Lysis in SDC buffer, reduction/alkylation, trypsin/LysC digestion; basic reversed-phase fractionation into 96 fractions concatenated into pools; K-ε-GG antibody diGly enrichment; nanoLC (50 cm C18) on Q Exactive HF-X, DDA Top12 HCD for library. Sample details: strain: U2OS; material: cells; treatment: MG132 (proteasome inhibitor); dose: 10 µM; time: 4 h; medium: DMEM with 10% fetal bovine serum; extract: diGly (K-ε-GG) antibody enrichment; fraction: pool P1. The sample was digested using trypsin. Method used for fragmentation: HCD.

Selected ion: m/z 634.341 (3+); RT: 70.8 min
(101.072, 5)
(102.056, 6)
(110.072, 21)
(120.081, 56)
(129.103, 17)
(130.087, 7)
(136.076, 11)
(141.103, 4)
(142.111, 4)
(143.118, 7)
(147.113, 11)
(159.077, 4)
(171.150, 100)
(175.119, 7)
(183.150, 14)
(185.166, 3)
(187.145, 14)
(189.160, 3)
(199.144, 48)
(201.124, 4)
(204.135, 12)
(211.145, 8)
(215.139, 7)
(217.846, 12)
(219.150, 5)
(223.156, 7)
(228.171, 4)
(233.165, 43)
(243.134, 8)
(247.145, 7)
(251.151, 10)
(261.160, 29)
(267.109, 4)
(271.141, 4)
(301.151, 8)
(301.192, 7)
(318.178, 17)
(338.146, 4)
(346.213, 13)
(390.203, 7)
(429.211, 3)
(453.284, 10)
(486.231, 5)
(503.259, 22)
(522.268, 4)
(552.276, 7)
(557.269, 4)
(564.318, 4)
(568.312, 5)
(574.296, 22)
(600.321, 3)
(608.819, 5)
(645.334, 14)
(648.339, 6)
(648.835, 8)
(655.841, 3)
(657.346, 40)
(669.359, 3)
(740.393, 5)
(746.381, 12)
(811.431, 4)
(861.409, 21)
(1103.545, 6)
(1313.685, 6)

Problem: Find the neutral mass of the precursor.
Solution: (m/z − 1.00728) × 3 = 1900.001 Da.

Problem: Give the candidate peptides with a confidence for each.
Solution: VVFLEPLK[+114.0429]DTAAGQNGK
Confidence: 0.99

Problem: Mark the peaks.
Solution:
101.072 imm Q
102.056 imm E
120.081 imm F
129.103 y1-H2O
130.087 y1-NH3
147.113 y1
171.150 a2
183.150 PL-CO internal
199.144 b2
204.135 y2
211.145 PL internal
215.139 LE-CO internal
219.150 VF-CO internal
233.165 FL-CO internal
243.134 LE internal
247.145 VF internal
261.160 FL internal
301.151 y3-NH3
318.178 y3
346.213 b3
390.203 FLE internal
429.211 y4-NH3
453.284 PLK[+114.0429] internal
486.231 y5-NH3
503.259 y5
552.276 y10²⁺
557.269 y6-NH3
568.312 PLK[+114.0429]D internal
574.296 y6
608.819 y11²⁺
645.334 y7
648.339 y12-H2O²⁺
648.835 y12-NH3²⁺
657.346 y12²⁺
669.359 PLK[+114.0429]DT internal
740.393 PLK[+114.0429]DTA internal
746.381 y8
861.409 y9
1103.545 y10
1313.685 y12